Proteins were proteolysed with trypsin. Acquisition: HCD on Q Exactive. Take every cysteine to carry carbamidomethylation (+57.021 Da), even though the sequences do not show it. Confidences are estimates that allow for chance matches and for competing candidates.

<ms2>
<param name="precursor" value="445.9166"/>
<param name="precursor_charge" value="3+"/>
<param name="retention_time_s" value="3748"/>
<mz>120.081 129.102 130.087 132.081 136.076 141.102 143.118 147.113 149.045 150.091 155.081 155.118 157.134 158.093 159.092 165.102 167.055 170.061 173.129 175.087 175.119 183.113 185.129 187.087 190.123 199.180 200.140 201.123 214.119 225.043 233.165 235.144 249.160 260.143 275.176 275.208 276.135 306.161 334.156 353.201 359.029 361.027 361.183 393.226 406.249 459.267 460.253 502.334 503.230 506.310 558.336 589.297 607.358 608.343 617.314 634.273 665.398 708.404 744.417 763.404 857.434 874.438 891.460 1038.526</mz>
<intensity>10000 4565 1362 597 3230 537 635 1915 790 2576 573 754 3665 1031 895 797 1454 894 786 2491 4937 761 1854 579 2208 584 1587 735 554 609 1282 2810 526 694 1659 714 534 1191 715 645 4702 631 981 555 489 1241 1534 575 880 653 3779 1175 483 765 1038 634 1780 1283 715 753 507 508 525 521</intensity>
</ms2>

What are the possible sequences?
* IALFQEEVMKK [0.99]

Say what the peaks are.
120.081 is imm. F, 129.102 is y1-H2O, 130.087 is y1-NH3, 147.113 is y1, 157.134 is a2, 185.129 is b2, 275.208 is y2, 406.249 is y3, 460.253 is int. ALFQ, 763.404 is y6, 874.438 is y7-NH3, 891.460 is y7, 1038.526 is y8

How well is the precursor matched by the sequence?
Against the calculated m/z of 445.9162, the error is +0.9 ppm.

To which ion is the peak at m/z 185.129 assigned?
That peak, m/z 185.129, is b2: the first 2 residues (IA), charge 1+.

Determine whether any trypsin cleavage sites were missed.
1 altogether: after K10.